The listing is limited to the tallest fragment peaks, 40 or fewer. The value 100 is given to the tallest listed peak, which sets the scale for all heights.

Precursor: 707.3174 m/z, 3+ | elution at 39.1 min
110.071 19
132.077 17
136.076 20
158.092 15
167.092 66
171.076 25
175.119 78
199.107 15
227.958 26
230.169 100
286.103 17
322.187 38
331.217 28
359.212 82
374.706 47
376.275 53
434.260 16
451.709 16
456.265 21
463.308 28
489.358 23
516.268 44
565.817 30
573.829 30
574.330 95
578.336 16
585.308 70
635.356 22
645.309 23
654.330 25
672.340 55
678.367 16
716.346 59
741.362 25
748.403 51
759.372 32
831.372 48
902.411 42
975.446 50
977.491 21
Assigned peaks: y1 175.119 | y2 322.187 | y3 516.268 | y4 645.309 | y5 716.346 | y6 831.372 | y7 902.411 | y7²⁺ 451.709 | b1 359.212 | b2 456.265 | b3 585.308 | b4 672.340 | b5 759.372 | b7 975.446 | y1-NH3 158.092 | b4-H2O 654.330 | b5-H2O 741.362 | a1 331.217 | H immonium 110.071 | tag ion 230.169
Leading candidate: [+229.1629]-EPESSTDNEADAEH[+57.0215]FR
Confidence in the match: very likely, 90%
PTMs: a TMT 6/10/11-plex tag on the N-terminus and carbamidomethylation on H14
Molecular formula: C84[13C]4H131N24[15N]O36
Theoretical neutral mass: 2118.9293 Da
Error: +0.5 ppm
Backbone bonds with an ion: 13 of 15
Stretches of unproven order: T6-D7, N8-E9

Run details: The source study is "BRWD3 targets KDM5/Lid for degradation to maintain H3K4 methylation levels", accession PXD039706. The sample was prepared from Drosophila melanogaster. The proteins were cleaved with trypsin. Acquisition details: instrument Orbitrap Fusion, fragmentation HCD.